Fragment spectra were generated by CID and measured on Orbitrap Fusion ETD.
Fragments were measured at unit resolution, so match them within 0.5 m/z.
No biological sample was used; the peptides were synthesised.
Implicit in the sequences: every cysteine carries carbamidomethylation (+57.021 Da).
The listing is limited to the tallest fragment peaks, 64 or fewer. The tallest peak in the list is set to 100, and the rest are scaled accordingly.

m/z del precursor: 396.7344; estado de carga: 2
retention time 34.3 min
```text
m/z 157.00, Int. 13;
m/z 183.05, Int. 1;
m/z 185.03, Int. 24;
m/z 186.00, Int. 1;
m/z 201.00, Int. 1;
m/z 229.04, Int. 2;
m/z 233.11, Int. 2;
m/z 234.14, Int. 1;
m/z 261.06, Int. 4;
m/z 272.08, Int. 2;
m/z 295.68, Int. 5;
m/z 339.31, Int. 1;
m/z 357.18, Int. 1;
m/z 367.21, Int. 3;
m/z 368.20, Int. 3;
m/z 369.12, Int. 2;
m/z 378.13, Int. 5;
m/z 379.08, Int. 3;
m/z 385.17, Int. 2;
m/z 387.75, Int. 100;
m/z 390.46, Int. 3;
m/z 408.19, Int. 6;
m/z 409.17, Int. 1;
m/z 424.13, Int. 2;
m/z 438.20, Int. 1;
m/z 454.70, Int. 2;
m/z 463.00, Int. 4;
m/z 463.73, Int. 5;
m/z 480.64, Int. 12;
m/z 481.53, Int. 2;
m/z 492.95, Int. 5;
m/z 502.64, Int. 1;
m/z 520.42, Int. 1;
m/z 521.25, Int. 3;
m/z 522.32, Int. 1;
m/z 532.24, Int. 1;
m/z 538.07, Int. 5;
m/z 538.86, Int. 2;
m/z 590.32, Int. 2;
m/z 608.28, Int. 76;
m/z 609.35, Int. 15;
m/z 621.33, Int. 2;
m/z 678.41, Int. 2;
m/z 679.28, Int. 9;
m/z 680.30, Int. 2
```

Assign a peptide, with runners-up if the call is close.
{"LASLFGGK": "confident"}

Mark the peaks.
precursor-H2O++ 387.75 | y6+ 608.28 | b2+ 185.03 | y6+ 13C 609.35 | a2+ 157.00 | y7+ 679.28 | y4+ 408.19 | y3+ 261.06 | y5+ 521.25 | b4-H2O+ 367.21 | b3+ 272.08 | y6-H2O+ 590.32 | y7+ 13C 680.30 | y4+ 13C 409.17 | y5+ 13C 522.32

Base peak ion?
Peak m/z 387.75 -> precursor-H2O++: the whole peptide after loss of water.